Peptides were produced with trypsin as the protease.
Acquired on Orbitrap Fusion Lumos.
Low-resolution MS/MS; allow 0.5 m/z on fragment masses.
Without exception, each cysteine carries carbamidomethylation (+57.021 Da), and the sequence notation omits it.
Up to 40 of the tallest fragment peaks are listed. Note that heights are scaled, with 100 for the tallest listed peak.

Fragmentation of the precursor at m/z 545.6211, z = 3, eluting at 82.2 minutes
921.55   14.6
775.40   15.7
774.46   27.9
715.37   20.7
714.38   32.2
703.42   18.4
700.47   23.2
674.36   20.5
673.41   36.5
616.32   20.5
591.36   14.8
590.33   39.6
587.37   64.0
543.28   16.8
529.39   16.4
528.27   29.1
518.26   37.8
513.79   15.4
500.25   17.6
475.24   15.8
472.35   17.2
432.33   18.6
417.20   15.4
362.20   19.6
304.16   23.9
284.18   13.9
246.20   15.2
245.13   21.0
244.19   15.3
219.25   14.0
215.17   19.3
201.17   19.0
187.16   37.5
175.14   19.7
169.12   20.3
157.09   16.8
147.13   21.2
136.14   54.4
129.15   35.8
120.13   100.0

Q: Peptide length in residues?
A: 16 residues.

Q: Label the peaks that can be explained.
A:
147.13 y(1) +K
246.20 y(2) +V
432.33 y(4) +DA
616.32 y(6) +AI
673.41 y(7) +G
774.46 y(8) +T
921.55 y(9) +F
157.09 b(2) +GV
304.16 b(3) +M[+15.9949]
518.26 b(5) +VD
714.38 b(7) +PV
500.25 b(5)-H2O
129.15 a(2) or y(1)-H2O
120.13 imm F
674.36 y(7) iso1
775.40 y(8) iso1

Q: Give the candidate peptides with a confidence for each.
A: {"GVM[+15.9949]VDPVFTGAIDAVK": 0.99}